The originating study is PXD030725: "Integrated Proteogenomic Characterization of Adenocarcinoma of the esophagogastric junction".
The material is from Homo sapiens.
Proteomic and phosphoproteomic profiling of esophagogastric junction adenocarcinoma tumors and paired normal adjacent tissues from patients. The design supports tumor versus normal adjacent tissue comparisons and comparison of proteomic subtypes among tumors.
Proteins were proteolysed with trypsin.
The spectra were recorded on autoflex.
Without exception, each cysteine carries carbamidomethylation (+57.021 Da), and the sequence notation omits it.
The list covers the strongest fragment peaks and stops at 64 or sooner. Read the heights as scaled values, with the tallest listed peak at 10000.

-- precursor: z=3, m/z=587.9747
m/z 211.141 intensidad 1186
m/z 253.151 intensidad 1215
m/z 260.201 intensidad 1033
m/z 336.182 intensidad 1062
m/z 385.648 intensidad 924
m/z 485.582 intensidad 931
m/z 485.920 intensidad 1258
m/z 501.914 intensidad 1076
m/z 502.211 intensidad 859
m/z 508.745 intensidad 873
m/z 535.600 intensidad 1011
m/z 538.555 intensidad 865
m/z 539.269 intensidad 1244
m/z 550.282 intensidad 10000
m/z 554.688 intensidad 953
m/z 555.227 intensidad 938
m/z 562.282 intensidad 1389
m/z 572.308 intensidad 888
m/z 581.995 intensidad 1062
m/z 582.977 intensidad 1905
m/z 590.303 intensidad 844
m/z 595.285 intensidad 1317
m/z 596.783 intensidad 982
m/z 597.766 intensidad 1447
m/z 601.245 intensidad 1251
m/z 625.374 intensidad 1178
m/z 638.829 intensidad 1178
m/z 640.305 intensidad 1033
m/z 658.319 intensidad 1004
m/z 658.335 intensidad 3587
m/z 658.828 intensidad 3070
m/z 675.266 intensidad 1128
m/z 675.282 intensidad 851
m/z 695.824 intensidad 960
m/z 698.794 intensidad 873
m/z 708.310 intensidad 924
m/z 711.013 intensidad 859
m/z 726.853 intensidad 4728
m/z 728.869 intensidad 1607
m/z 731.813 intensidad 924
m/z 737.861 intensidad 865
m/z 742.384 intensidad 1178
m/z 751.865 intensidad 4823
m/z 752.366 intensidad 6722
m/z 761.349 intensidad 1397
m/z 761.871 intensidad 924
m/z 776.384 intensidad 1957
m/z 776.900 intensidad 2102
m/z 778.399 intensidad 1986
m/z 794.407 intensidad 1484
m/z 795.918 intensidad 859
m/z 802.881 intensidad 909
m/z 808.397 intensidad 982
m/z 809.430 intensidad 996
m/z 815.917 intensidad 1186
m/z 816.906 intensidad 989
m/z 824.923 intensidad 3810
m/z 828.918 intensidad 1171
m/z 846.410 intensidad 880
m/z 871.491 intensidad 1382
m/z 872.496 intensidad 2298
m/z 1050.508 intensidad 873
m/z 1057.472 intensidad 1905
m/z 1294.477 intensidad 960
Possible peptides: {"LPVHHFCTQRPEIK": 0.99}
Modified residues: only the fixed ones; Molecular formula: C79H124N24O20S; Precursor error: -6.9 ppm; Matched intensity: 42%; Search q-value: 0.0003; From protein: Schlafen family member 5 (SLFN5, Q08AF3); Position in protein: 262-275; Species: Homo sapiens; Precursor neutral mass: 1760.902 Da
Ion assignments:
m/z 211.141 intensidad 1186 [b2+]
m/z 253.151 intensidad 1215 [?]
m/z 260.201 intensidad 1033 [y2+]
m/z 336.182 intensidad 1062 [?]
m/z 385.648 intensidad 924 [?]
m/z 485.582 intensidad 931 [?]
m/z 485.920 intensidad 1258 [?]
m/z 501.914 intensidad 1076 [?]
m/z 502.211 intensidad 859 [?]
m/z 508.745 intensidad 873 [?]
m/z 535.600 intensidad 1011 [?]
m/z 538.555 intensidad 865 [?]
m/z 539.269 intensidad 1244 [?]
m/z 550.282 intensidad 10000 [y13+++]
m/z 554.688 intensidad 953 [?]
m/z 555.227 intensidad 938 [?]
m/z 562.282 intensidad 1389 [?]
m/z 572.308 intensidad 888 [?]
m/z 581.995 intensidad 1062 [?]
m/z 582.977 intensidad 1905 [?]
m/z 590.303 intensidad 844 [?]
m/z 595.285 intensidad 1317 [?]
m/z 596.783 intensidad 982 [?]
m/z 597.766 intensidad 1447 [?]
m/z 601.245 intensidad 1251 [?]
m/z 625.374 intensidad 1178 [y5-NH3+]
m/z 638.829 intensidad 1178 [b10++]
m/z 640.305 intensidad 1033 [?]
m/z 658.319 intensidad 1004 [?]
m/z 658.335 intensidad 3587 [y10++]
m/z 658.828 intensidad 3070 [?]
m/z 675.266 intensidad 1128 [?]
m/z 675.282 intensidad 851 [?]
m/z 695.824 intensidad 960 [?]
m/z 698.794 intensidad 873 [?]
m/z 708.310 intensidad 924 [?]
m/z 711.013 intensidad 859 [?]
m/z 726.853 intensidad 4728 [y11++]
m/z 728.869 intensidad 1607 [?]
m/z 731.813 intensidad 924 [?]
m/z 737.861 intensidad 865 [?]
m/z 742.384 intensidad 1178 [?]
m/z 751.865 intensidad 4823 [b12++]
m/z 752.366 intensidad 6722 [b12++ isotope]
m/z 761.349 intensidad 1397 [?]
m/z 761.871 intensidad 924 [?]
m/z 776.384 intensidad 1957 [y12++]
m/z 776.900 intensidad 2102 [?]
m/z 778.399 intensidad 1986 [?]
m/z 794.407 intensidad 1484 [?]
m/z 795.918 intensidad 859 [?]
m/z 802.881 intensidad 909 [?]
m/z 808.397 intensidad 982 [b13++]
m/z 809.430 intensidad 996 [?]
m/z 815.917 intensidad 1186 [y13-H2O++]
m/z 816.906 intensidad 989 [?]
m/z 824.923 intensidad 3810 [y13++]
m/z 828.918 intensidad 1171 [?]
m/z 846.410 intensidad 880 [?]
m/z 871.491 intensidad 1382 [y7+]
m/z 872.496 intensidad 2298 [?]
m/z 1050.508 intensidad 873 [?]
m/z 1057.472 intensidad 1905 [?]
m/z 1294.477 intensidad 960 [?]